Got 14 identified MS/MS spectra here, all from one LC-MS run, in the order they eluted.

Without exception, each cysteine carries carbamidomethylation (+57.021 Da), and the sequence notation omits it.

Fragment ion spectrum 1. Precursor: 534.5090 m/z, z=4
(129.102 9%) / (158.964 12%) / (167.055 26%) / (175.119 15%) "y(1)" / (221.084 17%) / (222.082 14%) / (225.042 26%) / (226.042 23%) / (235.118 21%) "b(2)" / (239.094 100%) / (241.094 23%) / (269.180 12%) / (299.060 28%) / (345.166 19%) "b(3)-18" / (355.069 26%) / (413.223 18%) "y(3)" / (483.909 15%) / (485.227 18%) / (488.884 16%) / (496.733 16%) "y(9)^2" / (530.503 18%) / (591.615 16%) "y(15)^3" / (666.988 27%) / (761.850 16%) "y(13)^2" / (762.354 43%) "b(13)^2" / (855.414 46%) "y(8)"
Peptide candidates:
#1 HPQHLHQQHHGDAAQHTR (confidence 0.90)
Molecular formula: C89H131N37O26
Error: +0.1 ppm
Backbone bonds with an ion: 8 of 17
Organism: Homo sapiens

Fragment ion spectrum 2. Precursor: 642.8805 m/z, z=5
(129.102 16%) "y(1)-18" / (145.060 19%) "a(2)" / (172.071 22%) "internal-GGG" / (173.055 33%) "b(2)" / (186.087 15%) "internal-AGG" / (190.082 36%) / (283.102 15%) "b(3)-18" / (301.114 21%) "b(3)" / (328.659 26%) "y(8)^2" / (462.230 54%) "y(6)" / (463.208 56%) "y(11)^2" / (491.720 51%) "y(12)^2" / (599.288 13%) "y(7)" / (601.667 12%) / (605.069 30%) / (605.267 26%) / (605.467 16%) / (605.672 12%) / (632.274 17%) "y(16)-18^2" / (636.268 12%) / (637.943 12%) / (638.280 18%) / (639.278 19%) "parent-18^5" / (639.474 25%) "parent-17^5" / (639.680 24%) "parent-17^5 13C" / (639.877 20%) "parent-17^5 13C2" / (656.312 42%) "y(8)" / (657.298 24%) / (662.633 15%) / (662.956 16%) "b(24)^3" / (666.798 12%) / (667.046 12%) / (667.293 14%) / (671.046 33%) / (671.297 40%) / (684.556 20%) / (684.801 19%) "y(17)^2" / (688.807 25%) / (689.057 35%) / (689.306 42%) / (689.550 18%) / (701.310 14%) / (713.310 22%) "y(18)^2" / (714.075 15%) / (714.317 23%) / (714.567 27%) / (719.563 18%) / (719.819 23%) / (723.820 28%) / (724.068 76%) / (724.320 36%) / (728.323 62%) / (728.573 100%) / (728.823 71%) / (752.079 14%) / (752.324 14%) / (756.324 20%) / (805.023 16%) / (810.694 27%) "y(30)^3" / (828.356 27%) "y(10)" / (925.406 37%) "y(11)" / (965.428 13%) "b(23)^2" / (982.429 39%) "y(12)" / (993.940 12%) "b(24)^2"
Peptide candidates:
#1 DGQGTAGGHGSGGGQRPGGGHGSGGGQGPGDGHGSGGGK (confidence 0.90)
Molecular formula: C123H188N52O51
Error: -1.7 ppm
Backbone bonds with an ion: 13 of 38
Organism: Homo sapiens

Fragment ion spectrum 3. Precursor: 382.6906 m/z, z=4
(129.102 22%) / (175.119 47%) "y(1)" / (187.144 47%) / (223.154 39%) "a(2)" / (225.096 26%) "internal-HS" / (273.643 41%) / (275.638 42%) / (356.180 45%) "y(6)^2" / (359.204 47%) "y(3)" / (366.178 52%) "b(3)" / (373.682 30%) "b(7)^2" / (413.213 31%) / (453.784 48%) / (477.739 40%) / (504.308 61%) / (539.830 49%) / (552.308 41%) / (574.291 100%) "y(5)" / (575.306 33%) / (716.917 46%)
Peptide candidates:
#1 HLDAHTAAHSQSPR (confidence 0.90)
Molecular formula: C63H98N24O21
Error: -0.4 ppm
Backbone bonds with an ion: 6 of 13
Organism: Homo sapiens

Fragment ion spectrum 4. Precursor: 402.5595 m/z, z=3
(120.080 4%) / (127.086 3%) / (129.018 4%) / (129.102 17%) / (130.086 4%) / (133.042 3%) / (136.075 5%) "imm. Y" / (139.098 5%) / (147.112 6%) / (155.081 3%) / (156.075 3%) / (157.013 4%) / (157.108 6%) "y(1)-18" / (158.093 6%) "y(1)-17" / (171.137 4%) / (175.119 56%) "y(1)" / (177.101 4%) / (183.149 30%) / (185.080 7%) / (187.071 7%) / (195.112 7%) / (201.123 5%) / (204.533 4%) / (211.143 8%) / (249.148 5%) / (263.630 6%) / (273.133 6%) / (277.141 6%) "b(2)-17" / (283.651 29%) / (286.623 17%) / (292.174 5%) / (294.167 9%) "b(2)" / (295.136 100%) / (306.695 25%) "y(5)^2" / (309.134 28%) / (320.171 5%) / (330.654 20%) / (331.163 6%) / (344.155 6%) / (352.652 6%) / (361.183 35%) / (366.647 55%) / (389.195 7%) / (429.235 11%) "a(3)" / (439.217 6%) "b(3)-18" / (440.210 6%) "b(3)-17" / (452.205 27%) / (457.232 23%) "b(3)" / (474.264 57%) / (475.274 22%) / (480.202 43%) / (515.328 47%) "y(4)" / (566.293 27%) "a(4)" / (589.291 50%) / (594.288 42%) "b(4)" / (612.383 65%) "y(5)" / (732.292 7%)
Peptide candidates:
#1 RHYHPIVQR (confidence 0.99)
Molecular formula: C54H84N20O12
Error: -0.9 ppm
Backbone bonds with an ion: 5 of 8
Organism: Homo sapiens
Looks chimeric with: RYCHDLGER (3+, m/z 402.52): 320.171 = b(2), 361.183 = y(3), 474.264 = y(4), 480.202 = b(3), 589.291 = y(5), 732.292 = b(5)

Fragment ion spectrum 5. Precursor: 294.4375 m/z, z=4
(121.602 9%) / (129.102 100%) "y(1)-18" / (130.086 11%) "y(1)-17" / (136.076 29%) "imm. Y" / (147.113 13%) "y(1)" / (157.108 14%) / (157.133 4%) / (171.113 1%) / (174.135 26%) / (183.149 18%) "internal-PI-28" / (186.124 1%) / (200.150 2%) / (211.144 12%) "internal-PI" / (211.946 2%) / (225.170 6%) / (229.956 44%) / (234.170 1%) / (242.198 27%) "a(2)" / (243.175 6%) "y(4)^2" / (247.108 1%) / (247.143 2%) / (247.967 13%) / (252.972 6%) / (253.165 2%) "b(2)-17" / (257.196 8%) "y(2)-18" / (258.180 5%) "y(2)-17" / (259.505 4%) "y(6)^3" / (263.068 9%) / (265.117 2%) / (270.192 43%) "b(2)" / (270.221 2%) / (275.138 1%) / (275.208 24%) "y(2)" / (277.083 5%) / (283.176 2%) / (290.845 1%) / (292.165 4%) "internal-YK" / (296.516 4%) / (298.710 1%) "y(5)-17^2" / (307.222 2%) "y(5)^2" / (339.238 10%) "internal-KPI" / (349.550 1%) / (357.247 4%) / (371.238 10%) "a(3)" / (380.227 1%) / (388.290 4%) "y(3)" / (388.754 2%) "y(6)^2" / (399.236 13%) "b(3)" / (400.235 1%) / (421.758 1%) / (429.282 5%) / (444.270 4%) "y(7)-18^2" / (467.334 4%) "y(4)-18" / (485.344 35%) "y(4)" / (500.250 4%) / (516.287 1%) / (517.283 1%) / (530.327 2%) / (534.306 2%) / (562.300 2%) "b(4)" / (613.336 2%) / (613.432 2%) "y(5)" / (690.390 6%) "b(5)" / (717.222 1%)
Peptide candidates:
#1 RLEYKPIKK (confidence 0.99)
Molecular formula: C55H95N15O13
Error: -2.1 ppm
Backbone bonds with an ion: 7 of 8
Organism: Homo sapiens

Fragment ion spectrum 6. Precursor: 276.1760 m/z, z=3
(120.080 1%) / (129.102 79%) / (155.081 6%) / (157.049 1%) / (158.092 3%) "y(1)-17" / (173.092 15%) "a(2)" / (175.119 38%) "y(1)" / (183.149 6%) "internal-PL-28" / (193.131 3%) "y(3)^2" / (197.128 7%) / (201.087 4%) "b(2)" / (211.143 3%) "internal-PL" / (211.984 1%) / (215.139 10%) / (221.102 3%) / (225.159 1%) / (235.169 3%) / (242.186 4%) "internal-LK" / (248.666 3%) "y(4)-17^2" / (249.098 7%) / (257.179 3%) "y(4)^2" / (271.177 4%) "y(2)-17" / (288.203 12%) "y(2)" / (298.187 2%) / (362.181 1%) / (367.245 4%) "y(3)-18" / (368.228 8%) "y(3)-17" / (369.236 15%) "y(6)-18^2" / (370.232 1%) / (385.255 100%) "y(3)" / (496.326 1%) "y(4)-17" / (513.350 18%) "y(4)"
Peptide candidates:
#1 AELKPLR (confidence 0.99)
Molecular formula: C37H67N11O10
Error: -1.3 ppm
Backbone bonds with an ion: 5 of 6
Organism: Homo sapiens

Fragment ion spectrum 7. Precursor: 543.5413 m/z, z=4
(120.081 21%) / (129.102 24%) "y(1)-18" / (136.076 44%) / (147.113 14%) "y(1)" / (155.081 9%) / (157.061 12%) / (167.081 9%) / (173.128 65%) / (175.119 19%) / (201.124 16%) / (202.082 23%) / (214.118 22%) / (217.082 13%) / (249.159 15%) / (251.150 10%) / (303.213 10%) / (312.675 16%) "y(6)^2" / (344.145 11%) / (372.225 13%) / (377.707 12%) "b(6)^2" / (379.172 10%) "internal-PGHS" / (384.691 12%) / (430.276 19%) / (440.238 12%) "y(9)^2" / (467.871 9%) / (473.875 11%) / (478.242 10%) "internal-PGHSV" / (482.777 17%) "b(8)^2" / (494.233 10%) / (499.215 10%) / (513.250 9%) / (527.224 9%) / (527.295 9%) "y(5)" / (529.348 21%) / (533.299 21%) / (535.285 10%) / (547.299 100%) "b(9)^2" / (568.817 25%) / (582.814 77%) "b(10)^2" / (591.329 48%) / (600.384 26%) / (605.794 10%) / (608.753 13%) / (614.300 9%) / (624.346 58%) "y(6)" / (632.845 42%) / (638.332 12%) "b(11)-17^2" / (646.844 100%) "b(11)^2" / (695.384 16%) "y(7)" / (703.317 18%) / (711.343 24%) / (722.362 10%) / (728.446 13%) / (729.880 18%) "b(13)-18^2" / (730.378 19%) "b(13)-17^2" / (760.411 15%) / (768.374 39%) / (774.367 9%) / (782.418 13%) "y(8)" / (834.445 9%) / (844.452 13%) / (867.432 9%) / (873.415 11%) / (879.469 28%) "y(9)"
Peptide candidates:
#1 RGQQQRPLEAQPSAPGHSVK (confidence 0.99)
Molecular formula: C91H151N33O29
Error: +0.3 ppm
Backbone bonds with an ion: 10 of 19
Organism: Homo sapiens

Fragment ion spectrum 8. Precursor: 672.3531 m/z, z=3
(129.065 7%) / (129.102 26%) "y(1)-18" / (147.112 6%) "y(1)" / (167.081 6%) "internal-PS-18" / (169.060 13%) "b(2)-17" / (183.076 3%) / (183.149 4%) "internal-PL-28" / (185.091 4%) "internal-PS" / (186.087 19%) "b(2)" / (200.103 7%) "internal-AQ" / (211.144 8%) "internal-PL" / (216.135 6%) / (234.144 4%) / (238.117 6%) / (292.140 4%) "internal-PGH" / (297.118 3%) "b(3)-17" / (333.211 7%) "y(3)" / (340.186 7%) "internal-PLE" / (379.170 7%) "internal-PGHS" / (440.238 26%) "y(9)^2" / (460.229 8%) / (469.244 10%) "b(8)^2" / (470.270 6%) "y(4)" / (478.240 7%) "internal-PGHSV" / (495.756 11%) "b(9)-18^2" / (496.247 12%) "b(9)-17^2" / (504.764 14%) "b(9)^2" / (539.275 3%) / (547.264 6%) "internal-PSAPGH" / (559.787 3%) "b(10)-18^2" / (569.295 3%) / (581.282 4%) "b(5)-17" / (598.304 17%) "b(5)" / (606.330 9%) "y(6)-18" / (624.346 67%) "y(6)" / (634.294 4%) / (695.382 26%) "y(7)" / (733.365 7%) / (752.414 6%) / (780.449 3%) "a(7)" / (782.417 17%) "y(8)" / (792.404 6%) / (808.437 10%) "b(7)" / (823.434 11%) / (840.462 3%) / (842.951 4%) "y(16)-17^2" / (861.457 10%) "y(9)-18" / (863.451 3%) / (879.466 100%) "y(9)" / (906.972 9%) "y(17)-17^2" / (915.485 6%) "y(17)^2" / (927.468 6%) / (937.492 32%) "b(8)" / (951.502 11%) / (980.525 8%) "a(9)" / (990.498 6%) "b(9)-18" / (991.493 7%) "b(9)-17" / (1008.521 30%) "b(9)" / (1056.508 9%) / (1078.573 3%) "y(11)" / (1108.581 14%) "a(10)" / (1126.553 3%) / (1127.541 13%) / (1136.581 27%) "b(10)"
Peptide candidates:
#1 GQQQRPLEAQPSAPGHSVK (confidence 0.99)
Molecular formula: C85H139N29O28
Error: +1.5 ppm
Backbone bonds with an ion: 12 of 18
Organism: Homo sapiens

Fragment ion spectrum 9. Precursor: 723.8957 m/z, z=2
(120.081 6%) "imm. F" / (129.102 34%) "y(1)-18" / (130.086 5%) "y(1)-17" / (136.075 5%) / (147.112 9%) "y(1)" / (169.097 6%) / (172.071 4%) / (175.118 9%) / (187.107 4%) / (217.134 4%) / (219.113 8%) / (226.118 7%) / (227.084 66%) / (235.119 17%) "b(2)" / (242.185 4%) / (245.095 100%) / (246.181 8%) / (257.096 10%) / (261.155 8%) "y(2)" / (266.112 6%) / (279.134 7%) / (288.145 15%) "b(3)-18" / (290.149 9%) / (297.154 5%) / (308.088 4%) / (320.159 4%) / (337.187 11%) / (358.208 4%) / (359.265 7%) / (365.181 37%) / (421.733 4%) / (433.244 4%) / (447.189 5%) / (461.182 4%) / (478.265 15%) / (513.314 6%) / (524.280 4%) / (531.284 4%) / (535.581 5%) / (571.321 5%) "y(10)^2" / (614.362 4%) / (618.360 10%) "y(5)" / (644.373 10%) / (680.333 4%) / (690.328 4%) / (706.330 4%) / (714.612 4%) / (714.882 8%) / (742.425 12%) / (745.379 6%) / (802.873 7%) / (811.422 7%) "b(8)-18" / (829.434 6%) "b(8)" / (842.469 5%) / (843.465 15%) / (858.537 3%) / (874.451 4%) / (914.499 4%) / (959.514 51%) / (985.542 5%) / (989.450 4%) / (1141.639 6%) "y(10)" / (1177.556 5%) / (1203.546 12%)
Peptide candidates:
#1 HPAPAVQQPFINK (confidence 0.90)
Molecular formula: C67H103N19O17
Error: -0.8 ppm
Backbone bonds with an ion: 5 of 12
Organism: Homo sapiens

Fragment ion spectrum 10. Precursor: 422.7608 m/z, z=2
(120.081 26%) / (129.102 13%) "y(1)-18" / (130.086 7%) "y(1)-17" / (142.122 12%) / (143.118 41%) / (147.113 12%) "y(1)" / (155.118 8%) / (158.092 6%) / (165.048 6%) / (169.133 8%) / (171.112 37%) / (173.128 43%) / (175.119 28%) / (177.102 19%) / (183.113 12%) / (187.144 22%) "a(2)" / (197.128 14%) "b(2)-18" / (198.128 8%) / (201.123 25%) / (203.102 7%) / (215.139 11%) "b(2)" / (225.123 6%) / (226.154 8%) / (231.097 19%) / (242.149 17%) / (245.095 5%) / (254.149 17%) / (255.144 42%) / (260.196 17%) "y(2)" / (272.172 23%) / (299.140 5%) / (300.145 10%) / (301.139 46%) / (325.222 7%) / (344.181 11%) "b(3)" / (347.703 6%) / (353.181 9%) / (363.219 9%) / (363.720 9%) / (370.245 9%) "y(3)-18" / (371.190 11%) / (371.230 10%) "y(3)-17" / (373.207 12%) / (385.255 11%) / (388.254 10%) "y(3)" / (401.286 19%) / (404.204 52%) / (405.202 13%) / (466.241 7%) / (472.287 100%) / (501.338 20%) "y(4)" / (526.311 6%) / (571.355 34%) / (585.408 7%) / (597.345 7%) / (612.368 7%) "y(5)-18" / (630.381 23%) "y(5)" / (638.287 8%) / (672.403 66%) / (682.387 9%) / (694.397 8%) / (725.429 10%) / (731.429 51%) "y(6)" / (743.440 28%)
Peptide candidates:
#1 ITELQLK (confidence 0.99)
Molecular formula: C38H69N9O12
Error: +0.6 ppm
Backbone bonds with an ion: 6 of 6
Organism: Homo sapiens

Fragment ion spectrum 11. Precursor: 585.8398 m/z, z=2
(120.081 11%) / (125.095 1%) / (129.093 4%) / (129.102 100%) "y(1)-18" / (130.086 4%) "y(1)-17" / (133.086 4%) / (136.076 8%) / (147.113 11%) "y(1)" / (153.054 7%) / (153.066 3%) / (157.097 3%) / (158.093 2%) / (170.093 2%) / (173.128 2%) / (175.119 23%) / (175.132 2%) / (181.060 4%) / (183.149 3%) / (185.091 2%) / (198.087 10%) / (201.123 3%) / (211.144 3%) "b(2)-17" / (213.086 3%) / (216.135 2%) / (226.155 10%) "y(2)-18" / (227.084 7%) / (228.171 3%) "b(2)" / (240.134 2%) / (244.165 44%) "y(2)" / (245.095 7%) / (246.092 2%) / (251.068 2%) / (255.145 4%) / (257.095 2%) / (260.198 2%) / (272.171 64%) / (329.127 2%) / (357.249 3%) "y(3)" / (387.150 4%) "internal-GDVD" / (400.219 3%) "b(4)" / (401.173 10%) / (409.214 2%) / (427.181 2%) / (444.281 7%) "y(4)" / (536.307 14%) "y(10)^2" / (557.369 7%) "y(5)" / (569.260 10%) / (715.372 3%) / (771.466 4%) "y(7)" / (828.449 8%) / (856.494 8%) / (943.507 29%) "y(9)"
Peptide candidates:
#1 VKGDVDISLPK (confidence 0.95)
Molecular formula: C52H91N13O17
Error: -0.5 ppm
Backbone bonds with an ion: 8 of 10
Organism: Homo sapiens

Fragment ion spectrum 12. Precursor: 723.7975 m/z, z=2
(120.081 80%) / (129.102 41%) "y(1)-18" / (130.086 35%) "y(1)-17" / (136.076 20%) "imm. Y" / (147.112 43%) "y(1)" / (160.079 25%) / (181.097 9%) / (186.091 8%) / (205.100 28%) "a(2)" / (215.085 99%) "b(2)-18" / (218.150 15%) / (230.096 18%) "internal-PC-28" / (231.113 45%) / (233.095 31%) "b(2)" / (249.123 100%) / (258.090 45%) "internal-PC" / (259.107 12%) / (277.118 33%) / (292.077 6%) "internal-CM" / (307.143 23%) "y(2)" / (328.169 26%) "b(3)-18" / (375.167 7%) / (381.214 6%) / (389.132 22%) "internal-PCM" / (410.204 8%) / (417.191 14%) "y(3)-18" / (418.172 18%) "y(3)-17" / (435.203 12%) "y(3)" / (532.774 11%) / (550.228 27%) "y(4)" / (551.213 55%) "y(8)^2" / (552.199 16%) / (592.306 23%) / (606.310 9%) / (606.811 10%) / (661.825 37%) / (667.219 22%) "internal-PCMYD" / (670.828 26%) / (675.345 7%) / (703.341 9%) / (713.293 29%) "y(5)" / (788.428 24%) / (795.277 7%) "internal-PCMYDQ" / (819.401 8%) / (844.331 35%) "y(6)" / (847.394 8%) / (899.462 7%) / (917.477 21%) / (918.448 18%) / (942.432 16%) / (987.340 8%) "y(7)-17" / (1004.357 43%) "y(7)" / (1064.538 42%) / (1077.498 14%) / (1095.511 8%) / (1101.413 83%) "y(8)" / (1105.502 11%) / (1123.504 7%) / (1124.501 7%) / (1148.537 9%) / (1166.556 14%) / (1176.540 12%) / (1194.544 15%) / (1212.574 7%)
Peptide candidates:
#1 MTLPCMYDQCK (confidence 0.99)
Molecular formula: C59H95N15O19S4
Error: -0.5 ppm
Backbone bonds with an ion: 9 of 10
Organism: Homo sapiens

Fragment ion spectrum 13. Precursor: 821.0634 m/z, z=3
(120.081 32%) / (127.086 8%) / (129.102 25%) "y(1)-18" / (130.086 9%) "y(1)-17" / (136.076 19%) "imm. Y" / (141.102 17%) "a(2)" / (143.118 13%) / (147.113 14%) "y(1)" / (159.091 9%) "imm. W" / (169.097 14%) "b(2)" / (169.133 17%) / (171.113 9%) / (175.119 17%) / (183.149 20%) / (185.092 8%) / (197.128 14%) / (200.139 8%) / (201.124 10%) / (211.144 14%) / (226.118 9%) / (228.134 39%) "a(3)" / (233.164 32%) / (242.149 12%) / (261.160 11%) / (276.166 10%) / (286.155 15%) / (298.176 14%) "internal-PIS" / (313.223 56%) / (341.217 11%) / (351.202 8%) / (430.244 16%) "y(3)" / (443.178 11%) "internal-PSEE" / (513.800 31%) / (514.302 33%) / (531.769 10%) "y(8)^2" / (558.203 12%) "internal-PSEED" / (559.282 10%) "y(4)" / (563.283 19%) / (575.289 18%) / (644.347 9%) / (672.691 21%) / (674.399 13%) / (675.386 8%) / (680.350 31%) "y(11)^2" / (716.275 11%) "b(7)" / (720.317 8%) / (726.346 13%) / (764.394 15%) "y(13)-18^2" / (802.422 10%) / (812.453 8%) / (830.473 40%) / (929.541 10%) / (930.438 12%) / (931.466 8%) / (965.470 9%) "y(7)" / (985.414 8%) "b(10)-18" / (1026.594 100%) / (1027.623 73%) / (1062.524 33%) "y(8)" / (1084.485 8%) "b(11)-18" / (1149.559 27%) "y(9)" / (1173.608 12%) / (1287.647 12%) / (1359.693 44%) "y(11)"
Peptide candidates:
#1 APSEEDSLSSVPISPYKDEPWK (confidence 0.90)
Molecular formula: C110H165N25O39
Error: -0.5 ppm
Backbone bonds with an ion: 9 of 21
Organism: Homo sapiens

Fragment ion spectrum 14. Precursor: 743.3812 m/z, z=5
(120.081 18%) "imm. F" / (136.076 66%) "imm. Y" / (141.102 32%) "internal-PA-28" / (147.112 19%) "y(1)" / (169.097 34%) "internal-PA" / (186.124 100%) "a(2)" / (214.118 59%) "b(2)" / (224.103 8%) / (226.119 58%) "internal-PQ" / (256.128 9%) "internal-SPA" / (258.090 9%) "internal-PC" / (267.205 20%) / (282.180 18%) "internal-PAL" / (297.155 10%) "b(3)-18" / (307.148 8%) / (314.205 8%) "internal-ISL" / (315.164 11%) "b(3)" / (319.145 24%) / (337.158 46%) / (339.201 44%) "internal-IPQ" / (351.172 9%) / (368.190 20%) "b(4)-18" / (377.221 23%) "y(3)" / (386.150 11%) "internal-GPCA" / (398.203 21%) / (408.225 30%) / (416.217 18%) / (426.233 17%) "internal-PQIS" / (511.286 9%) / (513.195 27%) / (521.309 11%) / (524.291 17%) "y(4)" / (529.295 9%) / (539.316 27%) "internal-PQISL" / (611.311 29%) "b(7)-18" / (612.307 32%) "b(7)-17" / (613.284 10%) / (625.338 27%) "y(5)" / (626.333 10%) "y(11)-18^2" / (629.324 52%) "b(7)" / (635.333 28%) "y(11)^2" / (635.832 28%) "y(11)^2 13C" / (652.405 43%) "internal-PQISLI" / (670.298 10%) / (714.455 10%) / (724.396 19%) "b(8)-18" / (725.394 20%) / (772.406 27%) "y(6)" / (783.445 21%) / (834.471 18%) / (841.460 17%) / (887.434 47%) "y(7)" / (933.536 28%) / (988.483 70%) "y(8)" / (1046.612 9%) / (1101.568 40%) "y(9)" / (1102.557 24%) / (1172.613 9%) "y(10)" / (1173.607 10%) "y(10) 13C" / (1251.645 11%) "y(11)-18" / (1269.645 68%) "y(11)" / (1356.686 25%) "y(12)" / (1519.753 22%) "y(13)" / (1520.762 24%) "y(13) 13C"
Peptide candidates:
#1 NVTASGVIPQISLIMGPCAGGAVYSPALTDFTFMVK (confidence 0.90)
Molecular formula: C167H266N40O49S3
Error: -0.5 ppm
Backbone bonds with an ion: 15 of 35
Organism: Homo sapiens

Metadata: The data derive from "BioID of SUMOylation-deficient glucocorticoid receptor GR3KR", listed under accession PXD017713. The biological source of the sample is Homo sapiens. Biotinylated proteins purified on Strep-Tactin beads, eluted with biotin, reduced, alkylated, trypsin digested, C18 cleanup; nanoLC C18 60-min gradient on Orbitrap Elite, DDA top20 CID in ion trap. Recorded for this sample: strain: Flp-In 293 T-REx; material: cells; genotype: BirA*-GR3KR SUMOylation-deficient glucocorticoid receptor (K277,293,703R), tetracycline-inducible; treatment: vehicle (ethanol); time: 6 h; extract: Strep-Tactin biotin pull-down. The proteins underwent trypsin digestion. Run on LTQ Orbitrap Elite, fragmented with HCD.